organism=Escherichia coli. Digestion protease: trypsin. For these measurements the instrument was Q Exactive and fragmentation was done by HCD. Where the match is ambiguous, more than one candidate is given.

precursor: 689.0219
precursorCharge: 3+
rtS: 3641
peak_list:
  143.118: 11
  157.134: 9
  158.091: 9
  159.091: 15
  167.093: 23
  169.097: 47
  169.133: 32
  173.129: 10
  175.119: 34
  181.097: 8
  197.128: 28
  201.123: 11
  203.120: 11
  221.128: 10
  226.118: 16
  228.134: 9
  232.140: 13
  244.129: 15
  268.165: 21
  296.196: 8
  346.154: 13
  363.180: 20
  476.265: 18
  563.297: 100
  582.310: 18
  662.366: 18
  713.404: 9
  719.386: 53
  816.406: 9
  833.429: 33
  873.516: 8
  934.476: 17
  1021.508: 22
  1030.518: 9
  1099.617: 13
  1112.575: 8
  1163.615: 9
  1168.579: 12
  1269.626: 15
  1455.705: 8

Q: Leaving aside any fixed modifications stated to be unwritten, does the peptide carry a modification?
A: No modifications to list.

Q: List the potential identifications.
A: APVVDKWTFSTNGVSIMGR 0.99

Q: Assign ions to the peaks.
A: 175.119 [y1]; 232.140 [y2]; 363.180 [y3]; 476.265 [y4]; 563.297 [y5]; 662.366 [y6]; 719.386 [y7]; 833.429 [y8]; 934.476 [y9]; 1021.508 [y10]; 1168.579 [y11]; 1269.626 [y12]; 1455.705 [y13]; 169.097 [b2]; 268.165 [b3]; 158.091 [y1-NH3]; 346.154 [y3-NH3]; 816.406 [y8-NH3]; 169.133 [internal PV-CO]; 173.129 [internal SI-CO]; 197.128 [internal PV]; 201.123 [internal SI]; 244.129 [internal DK]; 296.196 [internal PVV]; 159.091 [immonium W]

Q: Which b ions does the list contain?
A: b2 and b3.

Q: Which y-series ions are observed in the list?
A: y1, y2, y3, y4, y5, y6, y7, y8, y9, y10, y11, y12 and y13.

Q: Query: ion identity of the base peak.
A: Peak at m/z 563.297, assigned y5: the last 5 residues (SIMGR), charge 1+.

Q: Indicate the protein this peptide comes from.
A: Uncharacterized protein YgeY (ygeY, P65809), residues 339 to 357.